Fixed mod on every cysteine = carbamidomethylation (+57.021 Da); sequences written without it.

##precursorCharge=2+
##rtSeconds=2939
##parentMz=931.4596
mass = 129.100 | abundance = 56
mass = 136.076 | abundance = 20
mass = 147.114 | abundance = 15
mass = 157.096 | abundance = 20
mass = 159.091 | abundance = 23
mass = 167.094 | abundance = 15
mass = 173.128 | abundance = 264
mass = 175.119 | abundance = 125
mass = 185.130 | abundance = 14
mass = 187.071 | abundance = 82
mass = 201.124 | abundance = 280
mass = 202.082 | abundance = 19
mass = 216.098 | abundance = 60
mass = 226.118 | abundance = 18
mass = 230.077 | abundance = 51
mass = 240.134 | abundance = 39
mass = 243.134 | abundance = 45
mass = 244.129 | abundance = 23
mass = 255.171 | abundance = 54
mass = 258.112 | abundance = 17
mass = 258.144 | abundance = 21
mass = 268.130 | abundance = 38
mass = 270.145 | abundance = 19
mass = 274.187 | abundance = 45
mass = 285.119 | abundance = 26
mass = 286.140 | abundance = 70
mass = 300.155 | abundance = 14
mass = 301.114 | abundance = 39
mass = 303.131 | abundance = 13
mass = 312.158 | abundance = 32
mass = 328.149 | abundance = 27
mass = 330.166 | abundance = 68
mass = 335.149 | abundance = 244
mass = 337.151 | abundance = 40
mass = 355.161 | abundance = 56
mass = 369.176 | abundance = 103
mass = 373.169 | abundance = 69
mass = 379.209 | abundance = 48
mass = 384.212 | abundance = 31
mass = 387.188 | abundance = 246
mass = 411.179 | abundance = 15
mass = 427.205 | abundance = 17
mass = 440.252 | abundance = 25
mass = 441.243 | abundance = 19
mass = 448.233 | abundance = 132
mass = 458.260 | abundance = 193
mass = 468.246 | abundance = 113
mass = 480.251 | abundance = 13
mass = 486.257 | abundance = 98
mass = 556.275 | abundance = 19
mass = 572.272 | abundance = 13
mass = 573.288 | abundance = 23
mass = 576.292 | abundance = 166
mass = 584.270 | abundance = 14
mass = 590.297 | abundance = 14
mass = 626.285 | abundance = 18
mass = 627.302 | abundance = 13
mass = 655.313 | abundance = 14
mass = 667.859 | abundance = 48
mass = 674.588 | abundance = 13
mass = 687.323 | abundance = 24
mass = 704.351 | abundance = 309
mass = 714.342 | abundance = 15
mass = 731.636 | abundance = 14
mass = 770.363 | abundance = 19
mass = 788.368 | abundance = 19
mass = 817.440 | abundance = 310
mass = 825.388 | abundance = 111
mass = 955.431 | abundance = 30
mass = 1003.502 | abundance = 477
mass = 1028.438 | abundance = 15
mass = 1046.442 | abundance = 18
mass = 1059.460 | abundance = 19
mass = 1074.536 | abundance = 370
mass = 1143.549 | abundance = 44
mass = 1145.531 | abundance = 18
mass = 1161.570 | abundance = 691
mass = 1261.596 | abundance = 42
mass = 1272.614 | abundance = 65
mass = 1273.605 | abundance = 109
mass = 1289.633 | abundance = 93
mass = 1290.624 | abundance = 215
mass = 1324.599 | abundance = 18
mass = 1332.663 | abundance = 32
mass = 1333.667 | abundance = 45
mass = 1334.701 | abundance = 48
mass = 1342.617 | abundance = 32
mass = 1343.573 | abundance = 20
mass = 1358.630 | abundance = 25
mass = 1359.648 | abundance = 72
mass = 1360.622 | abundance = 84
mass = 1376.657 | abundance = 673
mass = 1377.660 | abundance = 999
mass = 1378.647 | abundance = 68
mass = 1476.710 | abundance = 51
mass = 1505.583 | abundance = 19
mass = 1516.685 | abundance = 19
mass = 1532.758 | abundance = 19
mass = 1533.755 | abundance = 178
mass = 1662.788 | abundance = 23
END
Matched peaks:
175.12: y_1+ +R
335.15: y_2+ +C
448.23: y_3+ +I
576.29: y_4+ +Q
704.35: y_5+ +Q
817.44: y_6+ +I
1003.50: y_8+ +AD
1074.54: y_9+ +A
1161.57: y_10+ +S
1289.63: y_11+ +Q
1376.66: y_12+ +S
1532.76: y_14+ +GV
201.12: b_2+ +SL
330.17: b_3+ +E
387.19: b_4+ +G
486.26: b_5+ +V
573.29: b_6+ +S
687.32: y_5-NH3+
1143.55: y_10-H2O+
1272.61: y_11-NH3+
1359.65: y_12-NH3+
312.16: b_3-H2O+
369.18: b_4-H2O+
468.25: b_5-H2O+
770.36: b_8-H2O+
173.13: a_2+
458.26: a_5+
157.10: GV internal
187.07: EG internal
216.10: SQ internal
226.12: GVS-H2O internal
243.13: LE internal
244.13: GVS internal
268.13: EGV-H2O internal
285.12: SQS-H2O internal
286.14: EGV internal
300.16: LEG internal
303.13: SQS internal
1377.66: y_12+ M+1
Top hit: SLEGVSQSAADIQQICR, secure
Theoretical neutral mass: 1860.9000 Da; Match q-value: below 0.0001; Source protein: Large ribosomal subunit protein uL6 alpha-beta domain-containing protein (SMACR_04274, A0A8S9A2S4); Protein positions: 152-168; Taxon: Sordaria macrospora; Neutral mass: 1860.905 Da; Residues the ladder does not order: S1-L2, A10-D11

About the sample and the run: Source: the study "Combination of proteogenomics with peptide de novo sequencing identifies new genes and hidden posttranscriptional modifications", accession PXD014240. Taxonomy: Sordaria macrospora. Sample details: strain: R19027 (wild type); genotype: wild type; genome: PRJNA391581; material: mycelium; time: 7 days; medium: BMM liquid medium; method: trypsin digestion, pH 8. Protein digestion was performed with trypsin.